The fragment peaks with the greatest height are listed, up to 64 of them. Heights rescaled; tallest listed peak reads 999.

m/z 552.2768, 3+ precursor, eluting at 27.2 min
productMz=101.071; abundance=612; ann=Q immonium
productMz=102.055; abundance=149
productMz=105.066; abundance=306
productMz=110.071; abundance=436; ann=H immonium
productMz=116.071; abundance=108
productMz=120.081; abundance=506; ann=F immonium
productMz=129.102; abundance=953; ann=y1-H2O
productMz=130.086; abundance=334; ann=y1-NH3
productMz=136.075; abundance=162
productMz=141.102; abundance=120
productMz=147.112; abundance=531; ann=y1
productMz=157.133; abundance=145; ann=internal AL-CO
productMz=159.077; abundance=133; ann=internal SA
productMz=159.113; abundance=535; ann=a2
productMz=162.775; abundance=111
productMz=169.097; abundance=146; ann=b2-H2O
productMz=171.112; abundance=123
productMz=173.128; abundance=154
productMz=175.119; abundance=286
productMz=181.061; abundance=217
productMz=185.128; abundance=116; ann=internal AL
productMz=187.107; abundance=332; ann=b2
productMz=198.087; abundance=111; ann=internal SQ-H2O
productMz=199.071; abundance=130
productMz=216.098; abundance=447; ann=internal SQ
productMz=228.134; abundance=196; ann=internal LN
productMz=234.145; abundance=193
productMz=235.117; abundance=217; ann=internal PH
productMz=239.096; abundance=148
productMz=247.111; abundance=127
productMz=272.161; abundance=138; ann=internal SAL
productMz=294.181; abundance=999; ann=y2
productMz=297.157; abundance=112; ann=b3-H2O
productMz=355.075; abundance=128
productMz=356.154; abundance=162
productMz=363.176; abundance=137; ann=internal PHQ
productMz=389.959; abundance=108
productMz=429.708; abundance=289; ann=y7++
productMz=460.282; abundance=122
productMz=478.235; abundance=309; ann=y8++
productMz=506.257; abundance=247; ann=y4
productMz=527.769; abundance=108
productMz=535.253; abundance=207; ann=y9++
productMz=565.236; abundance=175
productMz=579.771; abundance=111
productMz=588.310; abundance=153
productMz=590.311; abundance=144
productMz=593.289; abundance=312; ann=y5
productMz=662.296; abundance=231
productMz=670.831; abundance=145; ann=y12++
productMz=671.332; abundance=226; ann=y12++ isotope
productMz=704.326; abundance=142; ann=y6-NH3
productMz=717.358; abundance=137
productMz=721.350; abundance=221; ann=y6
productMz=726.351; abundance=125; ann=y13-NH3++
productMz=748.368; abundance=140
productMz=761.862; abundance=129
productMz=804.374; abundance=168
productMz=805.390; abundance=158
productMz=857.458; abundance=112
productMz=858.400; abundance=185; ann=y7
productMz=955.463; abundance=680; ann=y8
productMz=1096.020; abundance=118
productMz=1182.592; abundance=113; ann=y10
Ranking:
* VSQSALNPHQSPDFK, almost certain, 99%
Modifications: none
Formula: C72H111N21O24
Theoretical neutral mass: 1653.8111 Da
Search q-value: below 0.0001
Organism: Homo sapiens
Precursor neutral mass: 1653.809 Da
Residues whose order the peaks leave open: V1-S2, S4-A5, P12-D13

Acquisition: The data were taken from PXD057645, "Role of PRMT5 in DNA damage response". The sample was sourced from Homo sapiens. Recorded for this sample: treatment: untreated. Protein cleavage by trypsin. The mass spectrometer used was Orbitrap Exploris 240, with HCD as the fragmentation method.